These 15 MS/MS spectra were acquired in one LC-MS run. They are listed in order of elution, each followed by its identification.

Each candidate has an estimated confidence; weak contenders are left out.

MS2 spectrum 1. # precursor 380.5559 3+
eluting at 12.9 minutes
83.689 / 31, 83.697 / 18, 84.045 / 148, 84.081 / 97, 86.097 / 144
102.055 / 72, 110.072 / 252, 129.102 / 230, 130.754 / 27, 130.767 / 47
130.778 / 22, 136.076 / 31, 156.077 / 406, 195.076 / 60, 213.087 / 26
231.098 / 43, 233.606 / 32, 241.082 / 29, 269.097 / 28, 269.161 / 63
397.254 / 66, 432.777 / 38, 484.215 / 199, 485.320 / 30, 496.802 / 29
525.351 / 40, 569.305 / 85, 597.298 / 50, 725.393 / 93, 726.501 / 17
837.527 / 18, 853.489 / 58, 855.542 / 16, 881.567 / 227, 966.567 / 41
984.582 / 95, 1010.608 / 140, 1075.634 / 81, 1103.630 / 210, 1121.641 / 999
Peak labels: 156.077 [y1 +H], 269.161 [y2 +L], 397.254 [y3 +K], 525.351 [y4 +K], 881.567 [y7 +SRI], 1010.608 [y8 +E], 984.582 [b8], 432.777 [y7-NH3++], 496.802 [y8-H2O++], 241.082 [b2-H2O], 484.215 [b4-H2O], 597.298 [b5-H2O], 725.393 [b6-H2O], 853.489 [b7-H2O], 966.567 [b8-H2O], 102.055 [a1], 231.098 [a2], 485.320 [SRIK internal], 84.045 [immonium E-H2O], 84.081 [immonium K-NH3], 86.097 [immonium L/I], 110.072 [immonium H]
Sequence: EESRIKKLH - 0.99
Formula: C49H86N16O15
Calculated monoisotopic mass: 1138.6459 Da
Stretches of unproven order: S3-I5

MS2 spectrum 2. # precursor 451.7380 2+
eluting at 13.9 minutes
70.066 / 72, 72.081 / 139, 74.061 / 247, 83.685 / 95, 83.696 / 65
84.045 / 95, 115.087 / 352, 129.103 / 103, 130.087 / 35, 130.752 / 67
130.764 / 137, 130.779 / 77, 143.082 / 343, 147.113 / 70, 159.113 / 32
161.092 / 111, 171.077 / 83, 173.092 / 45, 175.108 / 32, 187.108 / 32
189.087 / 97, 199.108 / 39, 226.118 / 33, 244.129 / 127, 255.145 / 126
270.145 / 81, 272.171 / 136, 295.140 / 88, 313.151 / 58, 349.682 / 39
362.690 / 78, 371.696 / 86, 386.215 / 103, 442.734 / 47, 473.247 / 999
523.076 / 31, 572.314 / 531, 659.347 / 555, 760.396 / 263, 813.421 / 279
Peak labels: 272.171 [y2 +PR], 386.215 [y3 +N], 473.247 [y4 +S], 572.314 [y5 +V], 659.347 [y6 +S], 760.396 [y7 +T], 143.082 [b2 +AA], 244.129 [b3 +T], 255.145 [y2-NH3], 371.696 [y7-H2O++], 813.421 [y8-H2O], 226.118 [b3-H2O], 313.151 [b4-H2O], 115.087 [a2], 442.734 [precursor-H2O++], 159.113 [SV-CO internal], 161.092 [TS-CO internal], 171.077 [TS-H2O internal], 173.092 [AT internal], 187.108 [SV internal], 189.087 [TS internal], 70.066 [immonium P], 72.081 [immonium V], 74.061 [immonium T]
Sequence: AATSVSNPR - 0.99
Formula: C36H63N13O14
Calculated monoisotopic mass: 901.4617 Da
Stretches of unproven order: P8-R9

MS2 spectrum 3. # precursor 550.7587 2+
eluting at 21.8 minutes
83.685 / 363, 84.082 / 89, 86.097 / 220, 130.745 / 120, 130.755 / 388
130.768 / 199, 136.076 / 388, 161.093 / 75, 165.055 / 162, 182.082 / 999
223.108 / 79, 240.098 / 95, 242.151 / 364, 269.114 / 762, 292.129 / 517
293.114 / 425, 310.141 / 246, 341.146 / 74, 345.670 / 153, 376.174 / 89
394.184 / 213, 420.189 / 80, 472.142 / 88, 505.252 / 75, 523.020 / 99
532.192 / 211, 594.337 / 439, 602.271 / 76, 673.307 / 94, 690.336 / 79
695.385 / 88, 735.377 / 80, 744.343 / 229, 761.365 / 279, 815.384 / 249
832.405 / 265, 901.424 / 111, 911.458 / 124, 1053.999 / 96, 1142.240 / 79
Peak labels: 182.082 [y1 +Y], 269.114 [y2 +S], 394.184 [b3 +QQH], 690.336 [b6 +PQA], 345.670 [b6++], 761.365 [b7 +A], 832.405 [b8 +A], 240.098 [b2-NH3], 376.174 [b3-H2O], 602.271 [b5-NH3], 673.307 [b6-NH3], 744.343 [b7-NH3], 815.384 [b8-NH3], 901.424 [b9-H2O], 136.076 [immonium Y]
Sequence: QQHPQAAASY - 0.99
Formula: C47H69N15O16
Calculated monoisotopic mass: 1099.5047 Da
Stretches of unproven order: Q1-H3, P4-A6

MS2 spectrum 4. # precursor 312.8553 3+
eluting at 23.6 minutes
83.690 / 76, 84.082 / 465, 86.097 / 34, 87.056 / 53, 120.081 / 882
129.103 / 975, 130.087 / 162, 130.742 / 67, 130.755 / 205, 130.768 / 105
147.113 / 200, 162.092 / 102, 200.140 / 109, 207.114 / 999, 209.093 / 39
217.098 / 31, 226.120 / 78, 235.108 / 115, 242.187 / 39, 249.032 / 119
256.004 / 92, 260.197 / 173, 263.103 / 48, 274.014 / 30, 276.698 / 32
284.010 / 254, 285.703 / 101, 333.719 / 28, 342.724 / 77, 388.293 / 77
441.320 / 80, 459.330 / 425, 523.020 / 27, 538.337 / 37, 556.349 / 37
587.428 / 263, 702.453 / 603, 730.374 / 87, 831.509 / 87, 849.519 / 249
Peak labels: 147.113 [y1 +K], 260.197 [y2 +L], 388.293 [y3 +K], 459.330 [y4 +A], 587.428 [y5 +K], 702.453 [y6 +D], 849.519 [y7 +F], 235.108 [b2 +SF], 129.103 [y1-H2O], 130.087 [y1-NH3], 242.187 [y2-H2O], 441.320 [y4-H2O], 285.703 [y5-NH3++], 342.724 [y6-H2O++], 831.509 [y7-H2O], 217.098 [b2-H2O], 207.114 [a2], 200.140 [KA internal], 263.103 [FD internal], 84.082 [immonium K-NH3], 86.097 [immonium L/I], 120.081 [immonium F]
Sequence: SFDKAKLK - 0.99
Formula: C43H73N11O12
Calculated monoisotopic mass: 935.5440 Da
Stretches of unproven order: none

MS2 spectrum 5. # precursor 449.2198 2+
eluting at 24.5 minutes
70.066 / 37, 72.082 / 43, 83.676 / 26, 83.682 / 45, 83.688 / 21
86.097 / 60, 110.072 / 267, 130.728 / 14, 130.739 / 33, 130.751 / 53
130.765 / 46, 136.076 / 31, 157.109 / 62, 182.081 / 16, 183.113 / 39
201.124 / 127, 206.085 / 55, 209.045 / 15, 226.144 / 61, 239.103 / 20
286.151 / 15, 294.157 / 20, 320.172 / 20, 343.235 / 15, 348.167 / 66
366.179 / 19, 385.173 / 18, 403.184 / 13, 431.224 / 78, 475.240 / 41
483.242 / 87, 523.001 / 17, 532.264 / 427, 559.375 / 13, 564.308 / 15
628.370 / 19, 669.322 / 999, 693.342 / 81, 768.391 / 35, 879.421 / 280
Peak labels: 475.240 [y4], 532.264 [y5 +G], 669.322 [y6 +H], 768.391 [y7 +V], 366.179 [b3 +EVH], 693.342 [b7], 348.167 [b3-H2O], 201.124 [a2], 294.157 [VHG internal], 72.082 [immonium V], 110.072 [immonium H]
Sequence: EVHGGRGW - 0.98
Formula: C39H56N14O11
Calculated monoisotopic mass: 896.4253 Da
Stretches of unproven order: G5-G7

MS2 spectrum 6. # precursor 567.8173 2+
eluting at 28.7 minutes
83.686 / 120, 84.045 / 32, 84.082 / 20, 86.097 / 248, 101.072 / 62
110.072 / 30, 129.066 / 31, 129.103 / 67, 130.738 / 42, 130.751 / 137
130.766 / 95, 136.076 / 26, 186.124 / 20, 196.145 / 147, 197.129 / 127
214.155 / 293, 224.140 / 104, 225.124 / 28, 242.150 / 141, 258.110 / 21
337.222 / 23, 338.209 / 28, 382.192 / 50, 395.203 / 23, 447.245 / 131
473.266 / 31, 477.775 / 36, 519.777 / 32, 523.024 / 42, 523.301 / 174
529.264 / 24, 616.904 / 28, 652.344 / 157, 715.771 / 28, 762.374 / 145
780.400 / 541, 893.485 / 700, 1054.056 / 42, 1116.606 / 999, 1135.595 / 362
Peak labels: 395.203 [y3 +RGY], 523.301 [y4 +K], 652.344 [y5 +E], 780.400 [y6 +Q], 893.485 [y7 +I], 447.245 [y7++], 242.150 [b2 +QI], 382.192 [y6-NH3++], 224.140 [b2-H2O], 225.124 [b2-NH3], 337.222 [b3-H2O], 338.209 [b3-NH3], 101.072 [a1], 214.155 [a2], 258.110 [QE internal], 84.045 [immonium E-H2O], 84.082 [immonium K-NH3], 86.097 [immonium L/I], 136.076 [immonium Y]
Sequence: QIIQEKRGY - 0.99
Formula: C50H83N15O15
Calculated monoisotopic mass: 1133.6193 Da
Stretches of unproven order: Q1-I2, R7-Y9

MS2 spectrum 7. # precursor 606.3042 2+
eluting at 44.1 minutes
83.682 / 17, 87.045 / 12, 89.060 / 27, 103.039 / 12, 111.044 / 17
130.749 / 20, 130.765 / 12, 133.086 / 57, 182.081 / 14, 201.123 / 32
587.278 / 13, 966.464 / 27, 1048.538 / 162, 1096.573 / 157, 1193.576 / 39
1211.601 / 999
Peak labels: 182.081 [y1 +Y], 1096.573 [y9], 587.278 [b5], 966.464 [y8-NH3], 201.123 [a2], 1211.601 [precursor]
Sequence: DISRDRLSSY - 0.90
Formula: C50H82N16O19
Calculated monoisotopic mass: 1210.5942 Da
Stretches of unproven order: I2-D5, R6-S9

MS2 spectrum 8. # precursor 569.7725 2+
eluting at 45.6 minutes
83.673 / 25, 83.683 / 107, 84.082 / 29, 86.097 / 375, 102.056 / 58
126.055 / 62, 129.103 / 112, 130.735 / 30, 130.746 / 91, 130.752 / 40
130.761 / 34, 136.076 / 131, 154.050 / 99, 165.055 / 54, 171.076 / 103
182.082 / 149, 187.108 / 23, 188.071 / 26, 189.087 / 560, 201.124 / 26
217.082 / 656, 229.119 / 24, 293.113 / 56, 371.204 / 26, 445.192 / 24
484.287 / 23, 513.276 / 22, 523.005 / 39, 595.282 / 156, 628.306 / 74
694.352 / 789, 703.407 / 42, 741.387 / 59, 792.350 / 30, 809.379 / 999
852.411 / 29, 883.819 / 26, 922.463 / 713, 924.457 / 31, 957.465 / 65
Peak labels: 182.082 [y1 +Y], 595.282 [y4 +RQE], 694.352 [y5 +V], 809.379 [y6 +D], 922.463 [y7 +I], 217.082 [b2 +SE], 445.192 [b4 +ID], 957.465 [b8], 293.113 [y2-H2O], 792.350 [y6-NH3], 189.087 [a2], 201.124 [ID-CO internal], 229.119 [ID internal], 371.204 [DVR internal], 484.287 [IDVR internal], 513.276 [VRQE internal], 86.097 [immonium L/I], 102.056 [immonium E], 136.076 [immonium Y]
Sequence: SEIDVRQEY - 0.99
Formula: C48H75N13O19
Calculated monoisotopic mass: 1137.5302 Da
Stretches of unproven order: S1-E2, R6-E8

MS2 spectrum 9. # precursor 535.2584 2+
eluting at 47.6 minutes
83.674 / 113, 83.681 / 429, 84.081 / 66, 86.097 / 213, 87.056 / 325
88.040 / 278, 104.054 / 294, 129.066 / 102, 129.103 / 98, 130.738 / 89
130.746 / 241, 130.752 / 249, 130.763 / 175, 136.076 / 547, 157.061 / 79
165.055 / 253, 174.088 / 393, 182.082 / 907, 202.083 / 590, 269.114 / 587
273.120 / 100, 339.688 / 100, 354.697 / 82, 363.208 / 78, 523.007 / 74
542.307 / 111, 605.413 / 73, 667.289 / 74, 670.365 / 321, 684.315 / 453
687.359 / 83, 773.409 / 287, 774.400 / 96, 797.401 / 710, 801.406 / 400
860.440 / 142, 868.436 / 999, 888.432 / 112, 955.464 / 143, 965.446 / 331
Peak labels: 182.082 [y1 +Y], 269.114 [y2 +S], 684.315 [y5 +RQM], 797.401 [y6 +L], 868.436 [y7 +A], 955.464 [y8 +S], 202.083 [b2 +NS], 273.120 [b3 +A], 542.307 [b5 +LR], 670.365 [b6 +Q], 801.406 [b7 +M], 888.432 [b8 +S], 667.289 [y5-NH3], 87.056 [a1], 174.088 [a2], 773.409 [a7], 860.440 [a8], 86.097 [immonium L/I], 104.054 [immonium M], 136.076 [immonium Y]
Sequence: NSALRQMSY - 0.99
Formula: C44H72N14O15S
Calculated monoisotopic mass: 1068.5022 Da
Stretches of unproven order: none

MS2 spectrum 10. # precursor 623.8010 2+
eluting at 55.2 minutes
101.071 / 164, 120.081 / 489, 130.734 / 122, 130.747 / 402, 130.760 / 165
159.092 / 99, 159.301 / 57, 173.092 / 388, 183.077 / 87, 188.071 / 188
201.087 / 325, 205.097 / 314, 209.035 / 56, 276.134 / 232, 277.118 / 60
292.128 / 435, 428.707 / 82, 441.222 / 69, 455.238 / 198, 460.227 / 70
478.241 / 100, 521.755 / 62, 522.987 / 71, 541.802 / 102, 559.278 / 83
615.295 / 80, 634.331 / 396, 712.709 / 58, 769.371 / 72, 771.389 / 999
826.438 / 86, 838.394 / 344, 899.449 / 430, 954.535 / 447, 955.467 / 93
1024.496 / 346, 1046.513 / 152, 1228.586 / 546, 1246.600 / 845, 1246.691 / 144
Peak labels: 205.097 [y1 +W], 292.128 [y2 +S], 634.331 [y5 +RSV], 771.389 [y6 +H], 899.449 [y7 +Q], 1046.513 [y8 +F], 559.278 [y9++ +A], 201.087 [b2 +EA], 769.371 [b6], 428.707 [b7++ +S], 955.467 [b8 +V], 478.241 [b8++], 521.755 [b9++ +S], 441.222 [y7-H2O++], 183.077 [b2-H2O], 838.394 [b7-H2O], 1024.496 [b9-H2O], 173.092 [a2], 615.295 [precursor-NH3++], 1246.600 [precursor], 276.134 [FQ internal], 101.071 [immonium Q], 120.081 [immonium F], 159.092 [immonium W]
Sequence: EAFQHRSVSW - 0.99
Formula: C56H79N17O16
Calculated monoisotopic mass: 1245.5891 Da
Stretches of unproven order: none

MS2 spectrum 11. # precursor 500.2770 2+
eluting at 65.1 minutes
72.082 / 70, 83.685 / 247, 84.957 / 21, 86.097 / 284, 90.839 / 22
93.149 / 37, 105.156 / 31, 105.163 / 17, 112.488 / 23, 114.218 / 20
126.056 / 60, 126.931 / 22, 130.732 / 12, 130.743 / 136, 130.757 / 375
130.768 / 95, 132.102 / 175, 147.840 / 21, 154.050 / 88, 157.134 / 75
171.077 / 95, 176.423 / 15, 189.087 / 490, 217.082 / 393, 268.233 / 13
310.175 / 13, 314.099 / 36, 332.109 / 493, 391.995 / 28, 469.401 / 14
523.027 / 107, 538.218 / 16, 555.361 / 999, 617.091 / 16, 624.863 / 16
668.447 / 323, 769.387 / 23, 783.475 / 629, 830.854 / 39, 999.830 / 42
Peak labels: 132.102 [y1 +I], 555.361 [y5], 668.447 [y6 +L], 783.475 [y7 +D], 217.082 [b2 +SE], 332.109 [b3 +D], 769.387 [b7], 314.099 [b3-H2O], 189.087 [a2], 72.082 [immonium V], 86.097 [immonium L/I]
Sequence: SEDLPRAVI - 0.99
Formula: C43H74N12O15
Calculated monoisotopic mass: 998.5397 Da
Stretches of unproven order: S1-E2, P5-A7

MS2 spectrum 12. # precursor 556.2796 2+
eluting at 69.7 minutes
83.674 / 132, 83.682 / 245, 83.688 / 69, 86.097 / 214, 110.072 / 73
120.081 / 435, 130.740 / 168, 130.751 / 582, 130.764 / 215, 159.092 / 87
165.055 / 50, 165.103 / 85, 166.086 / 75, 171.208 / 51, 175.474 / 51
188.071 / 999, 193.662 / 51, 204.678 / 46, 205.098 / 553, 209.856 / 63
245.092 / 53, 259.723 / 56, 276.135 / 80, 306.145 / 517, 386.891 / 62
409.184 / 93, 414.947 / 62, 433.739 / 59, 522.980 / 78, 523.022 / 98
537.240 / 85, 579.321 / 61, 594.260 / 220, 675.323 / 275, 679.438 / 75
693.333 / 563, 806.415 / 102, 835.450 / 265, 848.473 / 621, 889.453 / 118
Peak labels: 205.098 [y1 +W], 306.145 [y2 +T], 409.184 [b4], 537.240 [b5 +Q], 594.260 [b6 +G], 693.333 [b7 +V], 806.415 [b8 +I], 675.323 [b7-H2O], 889.453 [b9-H2O], 86.097 [immonium L/I], 110.072 [immonium H], 159.092 [immonium W]
Sequence: EAAHQGVITW - 0.99
Formula: C50H74N14O15
Calculated monoisotopic mass: 1110.5458 Da
Stretches of unproven order: E1-H4

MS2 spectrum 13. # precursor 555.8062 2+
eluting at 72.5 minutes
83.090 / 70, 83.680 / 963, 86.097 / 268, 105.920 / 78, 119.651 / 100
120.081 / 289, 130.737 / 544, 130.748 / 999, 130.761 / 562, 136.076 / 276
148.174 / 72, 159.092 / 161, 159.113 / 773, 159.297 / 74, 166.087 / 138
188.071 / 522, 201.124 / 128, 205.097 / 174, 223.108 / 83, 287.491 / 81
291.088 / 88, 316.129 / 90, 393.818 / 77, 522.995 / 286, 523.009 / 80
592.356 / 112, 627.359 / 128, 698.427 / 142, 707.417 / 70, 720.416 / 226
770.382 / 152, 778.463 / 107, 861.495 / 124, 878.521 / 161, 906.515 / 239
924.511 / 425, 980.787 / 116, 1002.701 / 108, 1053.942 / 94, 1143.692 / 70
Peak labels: 205.097 [y1 +W], 924.511 [y8], 707.417 [b7], 778.463 [b8 +A], 906.515 [b9 +Q], 316.129 [y2-NH3], 159.113 [a2], 878.521 [a9], 592.356 [PRGPIA internal], 86.097 [immonium L/I], 159.092 [immonium W]
Sequence: SVPRGPIAQW - 0.90
Formula: C51H79N15O13
Calculated monoisotopic mass: 1109.5982 Da
Stretches of unproven order: S1-V2, P3-I7

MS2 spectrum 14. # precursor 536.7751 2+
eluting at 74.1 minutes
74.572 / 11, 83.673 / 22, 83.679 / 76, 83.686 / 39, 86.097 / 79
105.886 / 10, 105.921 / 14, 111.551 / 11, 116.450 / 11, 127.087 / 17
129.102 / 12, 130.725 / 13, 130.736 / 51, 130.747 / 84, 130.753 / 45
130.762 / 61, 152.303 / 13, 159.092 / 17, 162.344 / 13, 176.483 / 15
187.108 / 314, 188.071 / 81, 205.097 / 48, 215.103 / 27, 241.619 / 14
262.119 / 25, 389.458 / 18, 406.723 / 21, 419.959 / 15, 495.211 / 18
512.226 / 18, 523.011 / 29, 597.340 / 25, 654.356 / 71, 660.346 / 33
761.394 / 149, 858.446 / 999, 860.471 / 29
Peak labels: 205.097 [y1 +W], 262.119 [y2 +G], 660.346 [y5 +RLE], 761.394 [y6 +T], 858.446 [y7 +P], 215.103 [b2 +DV], 187.108 [a2], 597.340 [PTRLE internal], 654.356 [PTRLEG internal], 86.097 [immonium L/I], 159.092 [immonium W]
Sequence: DVPTRLEGW - 0.99
Formula: C48H73N13O15
Calculated monoisotopic mass: 1071.5349 Da
Stretches of unproven order: D1-V2, R5-E7

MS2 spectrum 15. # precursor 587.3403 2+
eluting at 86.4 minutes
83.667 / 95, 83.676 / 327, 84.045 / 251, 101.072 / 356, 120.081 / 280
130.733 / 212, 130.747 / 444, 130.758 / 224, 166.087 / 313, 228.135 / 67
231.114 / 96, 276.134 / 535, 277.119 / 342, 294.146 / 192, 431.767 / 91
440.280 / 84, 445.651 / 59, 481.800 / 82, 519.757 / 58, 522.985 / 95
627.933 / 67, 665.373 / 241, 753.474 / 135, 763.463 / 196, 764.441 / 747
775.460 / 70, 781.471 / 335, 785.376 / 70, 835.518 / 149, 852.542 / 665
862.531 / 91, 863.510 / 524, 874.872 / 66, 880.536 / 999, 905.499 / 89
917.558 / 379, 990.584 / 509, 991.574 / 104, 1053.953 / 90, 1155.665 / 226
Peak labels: 166.087 [y1 +F], 294.146 [y2 +Q], 917.558 [y8], 781.471 [b7], 880.536 [b8 +V], 276.134 [y2-H2O], 277.119 [y2-NH3], 665.373 [b6-NH3], 763.463 [b7-H2O], 764.441 [b7-NH3], 862.531 [b8-H2O], 863.510 [b8-NH3], 431.767 [b8-H2O++], 990.584 [b9-H2O], 991.574 [b9-NH3], 101.072 [a1], 753.474 [a7], 852.542 [a8], 228.135 [VQ internal], 84.045 [immonium Q-NH3], 120.081 [immonium F]
Sequence: QQIRVGVVQF - 0.90
Formula: C53H88N16O14
Calculated monoisotopic mass: 1172.6666 Da
Stretches of unproven order: I3-V7

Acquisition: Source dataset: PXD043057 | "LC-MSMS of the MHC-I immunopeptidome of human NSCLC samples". Organism of origin: Homo sapiens. Sample details: material: lung tumor tissue; clinical group: non-small cell lung carcinoma; extract: MHC class I immunoprecipitation (W6/32), eluted peptides. Which protease was used? None; the peptides were measured undigested. Instrument used: orbitrap.